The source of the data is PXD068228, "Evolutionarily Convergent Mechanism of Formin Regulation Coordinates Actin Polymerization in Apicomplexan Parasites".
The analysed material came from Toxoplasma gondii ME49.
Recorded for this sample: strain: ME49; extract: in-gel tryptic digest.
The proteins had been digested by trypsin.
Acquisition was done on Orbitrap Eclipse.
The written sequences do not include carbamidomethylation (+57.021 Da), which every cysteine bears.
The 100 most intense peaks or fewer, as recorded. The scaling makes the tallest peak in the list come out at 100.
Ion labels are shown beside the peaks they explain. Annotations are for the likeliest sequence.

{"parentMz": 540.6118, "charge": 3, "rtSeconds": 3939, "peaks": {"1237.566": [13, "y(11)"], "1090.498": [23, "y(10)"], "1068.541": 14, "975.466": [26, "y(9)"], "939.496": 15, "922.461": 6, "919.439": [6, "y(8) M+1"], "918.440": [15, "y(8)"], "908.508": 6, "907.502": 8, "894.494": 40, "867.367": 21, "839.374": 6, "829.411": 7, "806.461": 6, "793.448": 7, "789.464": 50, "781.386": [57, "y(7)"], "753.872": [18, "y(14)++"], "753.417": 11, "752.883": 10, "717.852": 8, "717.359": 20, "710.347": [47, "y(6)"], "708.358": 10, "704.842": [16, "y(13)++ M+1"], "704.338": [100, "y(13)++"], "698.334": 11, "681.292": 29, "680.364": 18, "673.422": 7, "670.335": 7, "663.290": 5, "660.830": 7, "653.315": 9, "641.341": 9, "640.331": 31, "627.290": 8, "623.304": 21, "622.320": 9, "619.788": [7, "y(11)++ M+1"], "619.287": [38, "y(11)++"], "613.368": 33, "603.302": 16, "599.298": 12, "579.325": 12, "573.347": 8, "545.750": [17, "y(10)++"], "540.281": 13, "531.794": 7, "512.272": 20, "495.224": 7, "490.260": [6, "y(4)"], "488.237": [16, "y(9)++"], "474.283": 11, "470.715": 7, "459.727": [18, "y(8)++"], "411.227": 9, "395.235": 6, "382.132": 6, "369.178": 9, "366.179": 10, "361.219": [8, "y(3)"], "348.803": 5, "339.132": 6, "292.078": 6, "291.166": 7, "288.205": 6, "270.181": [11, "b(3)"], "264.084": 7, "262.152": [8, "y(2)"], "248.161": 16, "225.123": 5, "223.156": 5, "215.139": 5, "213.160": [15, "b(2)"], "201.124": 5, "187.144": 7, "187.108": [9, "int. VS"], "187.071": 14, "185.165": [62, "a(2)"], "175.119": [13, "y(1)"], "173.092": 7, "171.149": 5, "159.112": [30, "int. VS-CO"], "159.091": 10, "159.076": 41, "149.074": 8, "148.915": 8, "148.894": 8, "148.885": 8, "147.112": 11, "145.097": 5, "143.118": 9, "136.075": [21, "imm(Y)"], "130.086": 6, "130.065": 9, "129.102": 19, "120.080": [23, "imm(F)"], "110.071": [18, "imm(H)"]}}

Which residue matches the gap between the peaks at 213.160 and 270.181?
The spacing comes out at 57.021. That corresponds to glycine (G), residue mass 57.021.

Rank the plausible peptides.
{"LVGLFDGHAGYEVSR": 0.99}
Likely also present: DALDHEWIQTYTK/3 at m/z 540.59, with 147.11 = y(1); 187.07 = b(2); 248.16 = y(2); 411.23 = y(3); 512.27 = y(4); 640.33 = y(5); 753.42 = y(6); 867.37 = b(7); 939.50 = y(7); 1068.54 = y(8)